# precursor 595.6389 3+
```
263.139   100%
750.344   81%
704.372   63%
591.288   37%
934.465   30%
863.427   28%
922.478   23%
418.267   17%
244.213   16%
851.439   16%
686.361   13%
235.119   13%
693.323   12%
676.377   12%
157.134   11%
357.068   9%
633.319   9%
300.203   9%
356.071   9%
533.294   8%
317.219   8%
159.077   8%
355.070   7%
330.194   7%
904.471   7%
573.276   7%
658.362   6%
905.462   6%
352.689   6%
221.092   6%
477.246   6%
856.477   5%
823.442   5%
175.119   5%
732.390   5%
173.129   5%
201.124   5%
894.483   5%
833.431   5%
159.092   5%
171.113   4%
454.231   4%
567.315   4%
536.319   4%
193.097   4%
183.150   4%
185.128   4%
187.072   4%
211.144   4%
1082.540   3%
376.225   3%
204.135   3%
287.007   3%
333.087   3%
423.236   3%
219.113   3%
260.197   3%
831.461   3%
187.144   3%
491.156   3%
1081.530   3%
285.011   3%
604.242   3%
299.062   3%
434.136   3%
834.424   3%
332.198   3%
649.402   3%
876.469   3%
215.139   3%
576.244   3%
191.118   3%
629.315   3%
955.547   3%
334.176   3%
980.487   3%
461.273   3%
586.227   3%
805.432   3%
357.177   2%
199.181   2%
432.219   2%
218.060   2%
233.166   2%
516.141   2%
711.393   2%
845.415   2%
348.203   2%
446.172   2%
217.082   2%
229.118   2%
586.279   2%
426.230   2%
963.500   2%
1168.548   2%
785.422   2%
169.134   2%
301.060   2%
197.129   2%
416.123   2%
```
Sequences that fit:
1. HPLENLFAIGC(cam)DTGLK, 0.99
PTMs: carbamidomethylation on C11; Chemical formula: C79H125N21O24S; Source protein: Beta'-coat protein (EHI_118050, C4LYY9); Precursor neutral mass: 1783.895 Da
Peak labels:
260.197 → y2
317.219 → y3
418.267 → y4
533.294 → y5
693.323 → y6
750.344 → y7
863.427 → y8
432.219 → y8^2
934.465 → y9
1081.530 → y10
235.119 → b2
348.203 → b3
477.246 → b4
591.288 → b5
704.372 → b6
352.689 → b6^2
851.439 → b7
426.230 → b7^2
922.478 → b8
201.124 → y4-NH3^2
845.415 → y8-H2O
330.194 → b3-H2O
573.276 → b5-H2O
686.361 → b6-H2O
833.431 → b7-H2O
834.424 → b7-NH3
904.471 → b8-H2O
905.462 → b8-NH3
676.377 → a6
823.442 → a7
894.483 → a8
157.134 → int AI-CO
159.077 → int TG
171.113 → int IG
183.150 → int PL-CO
185.128 → int AI
191.118 → int FA-CO
211.144 → int PL
217.082 → int DT
218.060 → int GC(cam)
219.113 → int FA
332.198 → int LFA
333.087 → int GC(cam)D
357.177 → int LEN
434.136 → int GC(cam)DT
446.172 → int IGC(cam)D
454.231 → int PLEN
567.315 → int PLENL
1082.540 → y10 13C

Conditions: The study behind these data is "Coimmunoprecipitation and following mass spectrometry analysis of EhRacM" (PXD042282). Sampled organism(s): Entamoeba histolytica HM-1:IMSS. The sample: strain: HM-1:IMSS; material: trophozoites; genotype: HA-EhRacM overexpression; treatment: DSP crosslinking; medium: BIS medium; extract: anti-HA co-immunoprecipitation eluate. Protease: trypsin. Spectrometer: Orbitrap Fusion Lumos.